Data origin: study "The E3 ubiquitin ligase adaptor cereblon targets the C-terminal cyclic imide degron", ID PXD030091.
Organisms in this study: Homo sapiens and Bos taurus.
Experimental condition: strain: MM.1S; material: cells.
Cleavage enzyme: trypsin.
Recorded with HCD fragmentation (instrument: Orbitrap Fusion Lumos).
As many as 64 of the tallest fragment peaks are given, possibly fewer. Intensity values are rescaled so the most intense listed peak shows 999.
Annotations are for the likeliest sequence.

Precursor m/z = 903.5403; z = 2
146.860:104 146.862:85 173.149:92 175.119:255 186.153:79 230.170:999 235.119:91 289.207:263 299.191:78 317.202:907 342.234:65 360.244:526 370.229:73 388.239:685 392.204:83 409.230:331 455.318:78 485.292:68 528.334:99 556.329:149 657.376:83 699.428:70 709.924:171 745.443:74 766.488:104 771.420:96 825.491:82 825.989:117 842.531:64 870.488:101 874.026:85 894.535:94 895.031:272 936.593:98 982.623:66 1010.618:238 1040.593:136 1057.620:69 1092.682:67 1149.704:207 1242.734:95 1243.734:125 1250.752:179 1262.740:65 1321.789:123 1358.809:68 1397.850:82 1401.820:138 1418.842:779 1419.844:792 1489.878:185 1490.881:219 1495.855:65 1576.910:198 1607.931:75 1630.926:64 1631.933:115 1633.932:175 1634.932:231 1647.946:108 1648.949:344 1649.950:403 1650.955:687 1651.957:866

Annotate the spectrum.
175.119: y1 | 230.170: intact tag | 235.119: internal PH | 289.207: a1 | 317.202: b1 | 360.244: a2 | 370.229: b2-H2O | 388.239: b2 | 392.204: y3-NH3 | 409.230: y3 | 455.318: internal K[TMT6plex]P | 485.292: b3 | 528.334: a4 | 556.329: b4 | 657.376: b5 | 699.428: b10++ | 709.924: y11++ | 745.443: y12++ | 766.488: y4 | 771.420: b7 | 870.488: b8 | 894.535: parent-H2O++ | 895.031: parent-NH3++ | 936.593: y5 | 1040.593: b9 | 1092.682: y7 | 1149.704: y8 | 1250.752: y9 | 1321.789: y10 | 1397.850: b10 | 1401.820: y11-NH3 | 1418.842: y11 | 1419.844: y11 isotope | 1489.878: y12 | 1490.881: y12 isotope

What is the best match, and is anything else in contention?
[TMT6plex]-SAPATGGVK[Acetyl]K[TMT6plex]PHR
Estimated confidence: fairly high, 90%

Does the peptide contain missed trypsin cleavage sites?
None present.